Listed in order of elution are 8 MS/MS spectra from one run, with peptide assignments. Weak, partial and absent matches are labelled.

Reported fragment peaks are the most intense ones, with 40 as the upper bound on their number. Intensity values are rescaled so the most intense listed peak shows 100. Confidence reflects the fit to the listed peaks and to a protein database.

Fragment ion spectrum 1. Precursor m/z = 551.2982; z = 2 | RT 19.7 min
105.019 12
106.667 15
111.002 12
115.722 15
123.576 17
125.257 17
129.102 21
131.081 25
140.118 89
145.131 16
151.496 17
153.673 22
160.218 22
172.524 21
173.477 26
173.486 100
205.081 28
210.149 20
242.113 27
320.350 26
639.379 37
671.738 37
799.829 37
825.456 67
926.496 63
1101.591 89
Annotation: none
Candidates, best first: none found

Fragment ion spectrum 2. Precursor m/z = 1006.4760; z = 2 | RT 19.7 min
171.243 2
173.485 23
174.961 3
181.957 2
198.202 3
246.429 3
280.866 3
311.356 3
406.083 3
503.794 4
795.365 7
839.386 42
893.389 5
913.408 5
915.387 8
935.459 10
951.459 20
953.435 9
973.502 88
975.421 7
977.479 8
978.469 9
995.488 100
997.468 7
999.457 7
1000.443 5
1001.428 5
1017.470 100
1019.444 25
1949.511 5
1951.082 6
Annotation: none
Candidates, best first: no reliable match

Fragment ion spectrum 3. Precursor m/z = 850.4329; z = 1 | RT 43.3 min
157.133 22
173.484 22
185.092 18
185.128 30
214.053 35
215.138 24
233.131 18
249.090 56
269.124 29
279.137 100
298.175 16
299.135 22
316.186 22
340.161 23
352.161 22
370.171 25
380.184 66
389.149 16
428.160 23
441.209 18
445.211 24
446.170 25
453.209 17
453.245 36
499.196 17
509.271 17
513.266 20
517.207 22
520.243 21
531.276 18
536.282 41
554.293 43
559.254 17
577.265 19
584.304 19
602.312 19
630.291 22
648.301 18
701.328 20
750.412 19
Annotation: {"279.137": "y2 +M(ox)I", "380.184": "y3 +T", "185.128": "b2 +AL", "215.138": "y2-CH4SO", "316.186": "y3-CH4SO", "520.243": "y5-H2O", "531.276": "y6-CH4SO", "577.265": "y6-H2O", "602.312": "y7-CH4SO", "648.301": "y7-H2O", "453.245": "b6-H2O", "554.293": "b7-H2O", "701.328": "b8-H2O", "157.133": "a2"}
Candidates, best first: {"ALAGGTTM(ox)I": 0.90}
Explained intensity: 43%
Stretches of unproven order: A1-L2, A3-T6, M8-I9

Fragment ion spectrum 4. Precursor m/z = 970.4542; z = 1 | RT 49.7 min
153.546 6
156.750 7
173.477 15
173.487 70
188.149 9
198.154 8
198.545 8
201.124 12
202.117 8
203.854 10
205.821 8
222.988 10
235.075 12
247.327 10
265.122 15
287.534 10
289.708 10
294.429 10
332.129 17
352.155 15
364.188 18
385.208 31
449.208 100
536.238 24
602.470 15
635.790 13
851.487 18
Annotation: {"265.122": "y2 +M(ox)V", "352.155": "y3 +S", "449.208": "y4 +P", "536.238": "y5 +S", "201.124": "b2 +SL", "364.188": "b3 +Y", "385.208": "y4-CH4SO", "332.129": "internal PSM(ox)"}
Candidates, best first: {"SLYASPSM(ox)V": 0.99}
Explained intensity: 47%
Protein: Serine/threonine-protein kinase/endoribonuclease IRE1 (ERN1, O75460)
Stretches of unproven order: S1-L2, M8-V9

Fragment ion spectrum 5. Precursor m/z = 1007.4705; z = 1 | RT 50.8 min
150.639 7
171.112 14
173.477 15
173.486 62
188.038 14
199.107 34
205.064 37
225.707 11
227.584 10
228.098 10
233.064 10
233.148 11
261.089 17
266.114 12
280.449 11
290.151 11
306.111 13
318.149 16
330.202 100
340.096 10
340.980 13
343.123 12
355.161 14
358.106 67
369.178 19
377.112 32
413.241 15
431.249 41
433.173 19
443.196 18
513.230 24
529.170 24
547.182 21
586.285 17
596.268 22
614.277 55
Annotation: {"233.148": "y2 +TI", "330.202": "y3 +P", "431.249": "y4 +T", "205.064": "b2 +GM(ox)", "318.149": "b3 +I", "433.173": "b4 +D", "413.241": "y4-H2O", "369.178": "b4-CH4SO", "513.230": "b6-CH4SO", "614.277": "b7-CH4SO", "290.151": "a3"}
Candidates, best first: {"GM(ox)IDGSTPTI": 0.95}
Explained intensity: 41%
Protein: Midasin (MDN1, Q9NU22)
Stretches of unproven order: G1-M2, G5-S6, T9-I10

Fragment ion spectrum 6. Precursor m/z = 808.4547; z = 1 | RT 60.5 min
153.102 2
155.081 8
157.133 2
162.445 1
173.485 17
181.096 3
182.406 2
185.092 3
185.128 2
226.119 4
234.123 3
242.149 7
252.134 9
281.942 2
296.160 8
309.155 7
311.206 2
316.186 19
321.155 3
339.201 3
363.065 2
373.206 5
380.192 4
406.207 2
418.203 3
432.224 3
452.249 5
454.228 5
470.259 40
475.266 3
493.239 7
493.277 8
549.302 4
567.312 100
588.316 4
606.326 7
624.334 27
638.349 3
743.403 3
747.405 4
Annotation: {"316.186": "y3 +PSL", "373.206": "y4 +G", "470.259": "y5 +P", "567.312": "y6 +P", "624.334": "y7 +G", "185.128": "b2 +AL", "242.149": "b3 +G", "339.201": "b4 +P", "493.277": "b6 +PG", "452.249": "y5-H2O", "549.302": "y6-H2O", "606.326": "y7-H2O", "475.266": "b6-H2O", "157.133": "a2", "311.206": "a4", "155.081": "internal GP", "185.092": "internal PS", "252.134": "internal GPP", "309.155": "internal GPPG"}
Candidates, best first: {"ALGPPGPSL": 0.99}
Explained intensity: 76%
Protein: MEF2-activating motif and SAP domain-containing transcriptional regulator (MAMSTR, Q6ZN01)
Stretches of unproven order: A1-L2, P7-L9

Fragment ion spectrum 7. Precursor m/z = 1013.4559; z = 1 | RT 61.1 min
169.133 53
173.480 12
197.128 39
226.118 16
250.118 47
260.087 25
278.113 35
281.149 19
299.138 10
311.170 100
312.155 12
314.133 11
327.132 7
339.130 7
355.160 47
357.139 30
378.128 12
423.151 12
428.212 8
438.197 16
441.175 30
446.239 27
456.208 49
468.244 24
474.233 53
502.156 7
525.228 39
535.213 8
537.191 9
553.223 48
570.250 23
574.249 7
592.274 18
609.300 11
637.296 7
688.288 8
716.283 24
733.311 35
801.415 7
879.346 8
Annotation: {"281.149": "y2 +YV", "260.087": "b3 +SGD", "357.139": "b4 +P", "456.208": "b5 +V", "570.250": "b6 +N", "733.311": "b7 +Y", "339.130": "b4-H2O", "438.197": "b5-H2O", "553.223": "b6-NH3", "716.283": "b7-NH3", "879.346": "b8-NH3", "428.212": "a5", "311.170": "internal PVN", "312.155": "internal DPV", "441.175": "internal NYY", "474.233": "internal PVNY", "637.296": "internal PVNYY"}
Candidates, best first: {"SGDPVNYYV": 0.99}
Explained intensity: 52%
Protein: Small ribosomal subunit protein uS3 (RPS3, P23396)
Stretches of unproven order: S1-D3, Y8-V9

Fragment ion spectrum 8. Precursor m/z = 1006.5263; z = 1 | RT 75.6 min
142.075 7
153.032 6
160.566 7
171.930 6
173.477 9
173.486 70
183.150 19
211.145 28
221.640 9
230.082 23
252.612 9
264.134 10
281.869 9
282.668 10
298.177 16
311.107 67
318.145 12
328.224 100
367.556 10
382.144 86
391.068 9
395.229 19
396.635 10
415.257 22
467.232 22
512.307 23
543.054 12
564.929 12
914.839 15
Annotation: {"328.224": "y3 +PLV", "415.257": "y4 +S", "512.307": "y5 +P", "311.107": "b2 +YM(ox)", "382.144": "b3 +A", "318.145": "b3-CH4SO", "183.150": "internal IP-CO", "211.145": "internal IP", "298.177": "internal IPS", "395.229": "internal IPSP"}
Candidates, best first: {"YM(ox)AIPSPLV": 0.95}
Explained intensity: 60%
Protein: E3 ubiquitin-protein ligase SHPRH (SHPRH, Q149N8)
Stretches of unproven order: Y1-M2, P7-V9

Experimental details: The sample under study is from Homo sapiens. Protease digestion: not performed. The experiment used Orbitrap Fusion as its mass spectrometer.